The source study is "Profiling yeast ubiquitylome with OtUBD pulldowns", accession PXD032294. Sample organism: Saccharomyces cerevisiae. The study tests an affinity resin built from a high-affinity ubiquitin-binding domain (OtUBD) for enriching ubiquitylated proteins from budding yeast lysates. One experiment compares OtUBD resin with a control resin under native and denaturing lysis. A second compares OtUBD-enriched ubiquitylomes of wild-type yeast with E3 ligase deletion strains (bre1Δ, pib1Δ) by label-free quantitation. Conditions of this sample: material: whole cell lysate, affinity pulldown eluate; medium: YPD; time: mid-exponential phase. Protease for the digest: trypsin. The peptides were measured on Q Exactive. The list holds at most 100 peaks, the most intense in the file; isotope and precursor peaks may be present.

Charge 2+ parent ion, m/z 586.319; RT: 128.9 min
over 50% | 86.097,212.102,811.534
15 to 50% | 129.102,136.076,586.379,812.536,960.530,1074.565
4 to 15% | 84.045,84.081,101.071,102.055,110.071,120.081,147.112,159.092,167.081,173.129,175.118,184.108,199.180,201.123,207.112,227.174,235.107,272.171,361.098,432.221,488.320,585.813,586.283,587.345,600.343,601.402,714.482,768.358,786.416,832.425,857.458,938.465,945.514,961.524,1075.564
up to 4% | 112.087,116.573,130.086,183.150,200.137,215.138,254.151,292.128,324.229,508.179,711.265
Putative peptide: PNC(+45.99)PIILVTR
Match probability: 0.99
Modified residues: methylthio (MMTS) blocking on C3 | Elemental formula: C51H90N14O13S2 | Explained intensity: 58% | Backbone bonds with an ion: 7 of 9 | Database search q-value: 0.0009 | From protein: Pyruvate kinase 1 (CDC19, P00549) | Position in protein: 416-425 | Organism: Saccharomyces cerevisiae
Annotation: 86.097 = imm(L/I) | 112.087 = imm(R-NH3) | 173.129 = internal VT-CO | 175.118 = y1 | 184.108 = a2 | 199.180 = internal II-CO | 201.123 = internal VT | 212.102 = b2 | 227.174 = internal II | 324.229 = internal PII | 361.098 = b3 | 488.320 = y4 | 601.402 = y5 | 714.482 = y6 | 811.534 = y7 | 812.536 = y7 13C | 960.530 = y8 | 1074.565 = y9 | 1075.564 = y9 13C